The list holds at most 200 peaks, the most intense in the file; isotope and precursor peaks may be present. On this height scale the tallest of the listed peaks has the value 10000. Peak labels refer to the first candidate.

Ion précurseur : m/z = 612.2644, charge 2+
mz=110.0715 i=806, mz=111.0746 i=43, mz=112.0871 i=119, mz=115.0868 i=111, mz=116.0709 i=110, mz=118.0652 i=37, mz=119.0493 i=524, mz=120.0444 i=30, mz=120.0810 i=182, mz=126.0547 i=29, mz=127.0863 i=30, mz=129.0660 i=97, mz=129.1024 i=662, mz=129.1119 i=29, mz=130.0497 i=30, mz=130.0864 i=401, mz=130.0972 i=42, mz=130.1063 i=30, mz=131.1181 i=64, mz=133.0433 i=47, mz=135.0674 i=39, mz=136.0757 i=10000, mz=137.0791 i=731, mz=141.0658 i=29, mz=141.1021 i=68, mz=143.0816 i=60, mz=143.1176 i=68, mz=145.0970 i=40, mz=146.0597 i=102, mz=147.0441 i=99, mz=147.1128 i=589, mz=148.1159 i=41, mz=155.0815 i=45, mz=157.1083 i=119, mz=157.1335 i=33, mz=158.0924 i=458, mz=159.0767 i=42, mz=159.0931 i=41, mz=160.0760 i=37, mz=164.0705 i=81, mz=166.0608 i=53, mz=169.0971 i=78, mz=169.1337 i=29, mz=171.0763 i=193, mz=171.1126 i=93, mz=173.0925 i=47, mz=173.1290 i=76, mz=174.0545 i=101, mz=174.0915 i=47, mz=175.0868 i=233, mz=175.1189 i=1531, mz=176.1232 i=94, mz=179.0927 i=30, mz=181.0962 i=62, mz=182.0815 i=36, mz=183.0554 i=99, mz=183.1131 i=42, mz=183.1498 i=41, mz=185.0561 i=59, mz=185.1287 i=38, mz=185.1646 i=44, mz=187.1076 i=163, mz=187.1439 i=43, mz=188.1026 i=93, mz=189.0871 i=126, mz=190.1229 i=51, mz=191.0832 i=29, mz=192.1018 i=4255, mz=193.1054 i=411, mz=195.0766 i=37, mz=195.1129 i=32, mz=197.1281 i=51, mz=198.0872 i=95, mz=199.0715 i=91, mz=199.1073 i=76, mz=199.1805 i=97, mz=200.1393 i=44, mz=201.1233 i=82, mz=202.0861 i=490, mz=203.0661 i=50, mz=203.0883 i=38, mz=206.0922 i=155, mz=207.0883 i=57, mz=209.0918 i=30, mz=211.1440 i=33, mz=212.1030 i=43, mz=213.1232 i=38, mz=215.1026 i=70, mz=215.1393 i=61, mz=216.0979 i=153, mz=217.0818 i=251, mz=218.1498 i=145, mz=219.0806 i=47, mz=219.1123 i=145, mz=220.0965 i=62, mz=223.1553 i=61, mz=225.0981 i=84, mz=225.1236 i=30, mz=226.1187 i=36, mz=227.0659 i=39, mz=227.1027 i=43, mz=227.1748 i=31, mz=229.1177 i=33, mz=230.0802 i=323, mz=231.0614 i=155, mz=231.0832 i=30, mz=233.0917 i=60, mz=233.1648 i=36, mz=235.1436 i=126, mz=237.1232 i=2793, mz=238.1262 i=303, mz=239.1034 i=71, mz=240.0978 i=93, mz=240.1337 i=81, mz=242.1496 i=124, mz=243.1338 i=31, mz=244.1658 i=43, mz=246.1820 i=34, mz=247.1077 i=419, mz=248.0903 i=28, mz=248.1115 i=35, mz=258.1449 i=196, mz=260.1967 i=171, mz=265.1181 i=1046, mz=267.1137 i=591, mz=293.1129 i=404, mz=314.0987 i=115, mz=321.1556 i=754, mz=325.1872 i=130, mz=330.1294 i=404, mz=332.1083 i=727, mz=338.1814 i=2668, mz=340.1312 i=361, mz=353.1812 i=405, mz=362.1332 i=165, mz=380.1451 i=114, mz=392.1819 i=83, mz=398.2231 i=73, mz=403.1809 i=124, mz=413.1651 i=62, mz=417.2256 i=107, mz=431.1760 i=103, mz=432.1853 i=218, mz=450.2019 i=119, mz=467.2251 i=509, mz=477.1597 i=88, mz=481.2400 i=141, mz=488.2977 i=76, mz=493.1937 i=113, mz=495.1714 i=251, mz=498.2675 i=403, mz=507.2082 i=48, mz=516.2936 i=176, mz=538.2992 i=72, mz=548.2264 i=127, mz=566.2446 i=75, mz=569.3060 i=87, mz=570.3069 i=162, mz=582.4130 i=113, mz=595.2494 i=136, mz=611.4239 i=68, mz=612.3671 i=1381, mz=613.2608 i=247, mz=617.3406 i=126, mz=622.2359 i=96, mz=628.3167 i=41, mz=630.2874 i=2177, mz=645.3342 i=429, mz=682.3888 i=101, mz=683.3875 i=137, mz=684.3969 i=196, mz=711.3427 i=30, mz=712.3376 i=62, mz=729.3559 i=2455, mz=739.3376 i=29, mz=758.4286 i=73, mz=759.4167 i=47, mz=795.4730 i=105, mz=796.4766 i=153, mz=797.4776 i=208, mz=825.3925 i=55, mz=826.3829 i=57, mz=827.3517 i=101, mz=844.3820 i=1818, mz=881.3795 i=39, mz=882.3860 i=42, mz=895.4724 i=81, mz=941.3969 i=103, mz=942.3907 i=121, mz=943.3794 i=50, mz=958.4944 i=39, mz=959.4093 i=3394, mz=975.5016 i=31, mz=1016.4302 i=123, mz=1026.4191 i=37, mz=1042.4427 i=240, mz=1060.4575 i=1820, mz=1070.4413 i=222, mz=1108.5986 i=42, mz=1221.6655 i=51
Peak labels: y1+ 175.1189 | y2+ 338.1814 | y3+ 467.2251 | y4+ 630.2874 | y5+ 729.3559 | y6+ 844.3820 | y7+ 959.4093 | y8+ 1060.4575 | b2+ 265.1181 | b3+ 380.1451 | b4+ 495.1714 | y1-H2O+ 157.1083 | y1-NH3+ 158.0924 | y2-NH3+ 321.1556 | y3-NH3+ 450.2019 | y5-H2O+ 711.3427 | y6-NH3+ 827.3517 | y7-H2O+ 941.3969 | y7-NH3+ 942.3907 | y8-H2O+ 1042.4427 | b2-H2O+ 247.1077 | b3-H2O+ 362.1332 | b4-H2O+ 477.1597 | a2+ 237.1232 | DV-CO internal 187.1076 | TD-CO internal 189.0871 | TD-H2O internal 199.0715 | DD-CO internal 203.0661 | DV internal 215.1026 | TD internal 217.0818 | DD internal 231.0614 | YE internal 293.1129 | TDD-H2O internal 314.0987 | DDV internal 330.1294 | TDD internal 332.1083 | VYE internal 392.1819 | TDDV internal 431.1760 | DDVY internal 493.1937 | DVYE internal 507.2082 | immonium R-NH3 112.0871 | immonium R 129.1119 | immonium Y 136.0757 | immonium Y isotope 137.0791 | y1+ isotope 176.1232 | a2+ isotope 238.1262 | b2-H2O+ isotope 248.1115
Best hit: YTDDVYEYR - 99%
Modifications: none | Monoisotopic mass: 1222.5142 Da | Error: +0.0 ppm | Cleavages seen: 8 of 8 | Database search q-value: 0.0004 | Order not shown by the fragments: none

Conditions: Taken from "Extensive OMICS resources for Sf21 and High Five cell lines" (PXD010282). The study covers Spodoptera frugiperda and Trichoplusia ni. Conditions of this sample: strain: Sf21; material: cells; extract: tryptic peptides, high pH reversed-phase prefractionated; method: MaxQuant Andromeda peak list, HCD FTMS. The digesting enzyme was trypsin. The software merged each recognised isotope cluster into one peak at charge 1.